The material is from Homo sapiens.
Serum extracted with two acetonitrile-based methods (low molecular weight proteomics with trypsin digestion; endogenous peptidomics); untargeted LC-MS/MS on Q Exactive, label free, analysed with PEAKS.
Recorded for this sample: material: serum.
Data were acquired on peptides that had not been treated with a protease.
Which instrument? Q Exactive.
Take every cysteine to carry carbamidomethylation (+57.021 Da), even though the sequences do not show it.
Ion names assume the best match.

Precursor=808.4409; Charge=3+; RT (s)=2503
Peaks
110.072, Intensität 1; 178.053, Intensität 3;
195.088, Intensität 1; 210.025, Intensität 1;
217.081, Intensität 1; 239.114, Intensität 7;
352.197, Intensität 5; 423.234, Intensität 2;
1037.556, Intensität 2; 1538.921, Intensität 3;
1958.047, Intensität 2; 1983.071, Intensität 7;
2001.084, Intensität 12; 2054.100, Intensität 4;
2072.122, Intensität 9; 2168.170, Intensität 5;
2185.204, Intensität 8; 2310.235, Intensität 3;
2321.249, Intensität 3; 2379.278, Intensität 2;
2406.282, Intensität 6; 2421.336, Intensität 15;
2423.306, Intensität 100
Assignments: 2423.306 -> parent; 2001.084 -> y17; 2072.122 -> y18; 2185.204 -> y19; 1983.071 -> y17-H2O; 239.114 -> b2; 2168.170 -> y19-NH3; 352.197 -> b3; 2054.100 -> y18-H2O; 1538.921 -> y13; 423.234 -> b4; 110.072 -> imm H
Proposed peptides: {"THLAPYSDELRQRLAARLEAL": "possible"}